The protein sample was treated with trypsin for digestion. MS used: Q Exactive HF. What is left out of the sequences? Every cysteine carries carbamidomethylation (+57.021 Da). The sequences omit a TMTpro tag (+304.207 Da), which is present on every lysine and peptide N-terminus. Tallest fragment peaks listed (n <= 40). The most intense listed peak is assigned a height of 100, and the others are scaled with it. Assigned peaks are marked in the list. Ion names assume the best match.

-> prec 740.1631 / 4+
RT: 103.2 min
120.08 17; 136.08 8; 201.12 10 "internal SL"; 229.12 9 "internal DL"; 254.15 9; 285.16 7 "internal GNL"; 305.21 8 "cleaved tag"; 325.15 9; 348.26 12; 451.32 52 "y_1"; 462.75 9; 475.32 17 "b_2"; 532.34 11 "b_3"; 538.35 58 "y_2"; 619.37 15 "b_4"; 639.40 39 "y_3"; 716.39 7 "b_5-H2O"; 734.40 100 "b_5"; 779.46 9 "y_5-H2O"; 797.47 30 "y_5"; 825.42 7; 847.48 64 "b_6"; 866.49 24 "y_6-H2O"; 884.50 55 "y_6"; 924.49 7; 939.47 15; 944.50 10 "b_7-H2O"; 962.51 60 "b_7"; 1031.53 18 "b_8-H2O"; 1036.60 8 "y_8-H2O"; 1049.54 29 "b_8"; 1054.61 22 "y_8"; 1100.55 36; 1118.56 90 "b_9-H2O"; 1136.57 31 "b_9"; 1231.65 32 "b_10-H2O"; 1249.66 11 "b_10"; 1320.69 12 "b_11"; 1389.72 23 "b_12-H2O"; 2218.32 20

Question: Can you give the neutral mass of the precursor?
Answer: It comes to 2956.623 Da, via (m/z − 1.00728) × 4.

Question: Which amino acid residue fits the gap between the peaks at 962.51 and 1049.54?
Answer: For a gap of 87.03, the match is serine (S), with residue mass 87.03.

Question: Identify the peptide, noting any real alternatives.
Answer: GLGSDLDSSLASLVGNLGISGTTSK 0.99